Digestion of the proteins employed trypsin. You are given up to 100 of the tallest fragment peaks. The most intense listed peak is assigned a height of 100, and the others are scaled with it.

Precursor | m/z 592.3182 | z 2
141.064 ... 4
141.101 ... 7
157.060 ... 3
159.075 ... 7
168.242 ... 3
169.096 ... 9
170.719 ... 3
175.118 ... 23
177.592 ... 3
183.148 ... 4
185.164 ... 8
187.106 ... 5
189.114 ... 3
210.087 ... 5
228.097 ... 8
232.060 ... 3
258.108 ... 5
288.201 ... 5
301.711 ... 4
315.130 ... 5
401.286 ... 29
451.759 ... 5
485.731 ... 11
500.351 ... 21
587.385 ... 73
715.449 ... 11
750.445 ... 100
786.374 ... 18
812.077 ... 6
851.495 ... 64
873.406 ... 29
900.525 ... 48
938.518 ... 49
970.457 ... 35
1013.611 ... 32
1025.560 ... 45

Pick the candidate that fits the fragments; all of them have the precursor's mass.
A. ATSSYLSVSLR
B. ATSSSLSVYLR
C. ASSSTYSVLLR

Best fit: C
Ion matches (b and y): 2 for A, 3 for B and 10 for C.

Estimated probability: 99%
What each peak is:
y6	750.445
y5	587.385
y7	851.495
y8	938.518
y9	1025.560
y3	401.286
y1	175.118
y4	500.351
int. SV-H2O	169.096
b3-H2O	228.097
b2	159.075
b4-H2O	315.130
y2	288.201
int. SV	187.106
b2-H2O	141.064